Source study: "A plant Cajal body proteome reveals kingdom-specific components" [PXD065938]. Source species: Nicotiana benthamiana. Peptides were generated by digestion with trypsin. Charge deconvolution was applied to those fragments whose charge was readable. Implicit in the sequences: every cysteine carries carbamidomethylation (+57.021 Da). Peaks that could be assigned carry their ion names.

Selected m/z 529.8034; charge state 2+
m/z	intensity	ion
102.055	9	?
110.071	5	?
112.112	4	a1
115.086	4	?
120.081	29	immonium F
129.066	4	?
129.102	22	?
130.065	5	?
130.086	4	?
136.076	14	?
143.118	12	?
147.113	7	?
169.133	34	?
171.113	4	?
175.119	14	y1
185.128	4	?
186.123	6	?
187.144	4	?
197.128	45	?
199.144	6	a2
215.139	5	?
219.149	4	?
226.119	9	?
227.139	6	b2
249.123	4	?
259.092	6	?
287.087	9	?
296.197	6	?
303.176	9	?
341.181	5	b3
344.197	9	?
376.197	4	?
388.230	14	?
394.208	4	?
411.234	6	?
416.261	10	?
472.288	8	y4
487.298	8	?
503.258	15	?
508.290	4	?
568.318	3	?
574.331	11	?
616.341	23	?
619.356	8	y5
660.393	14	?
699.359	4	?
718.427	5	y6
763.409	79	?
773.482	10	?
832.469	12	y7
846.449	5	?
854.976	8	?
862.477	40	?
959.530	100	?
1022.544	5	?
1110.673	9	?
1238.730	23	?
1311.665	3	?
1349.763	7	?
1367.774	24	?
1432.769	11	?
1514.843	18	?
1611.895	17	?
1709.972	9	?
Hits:
#1 [Delta:H(2)C(2)]-ISNVFPVTR | tentative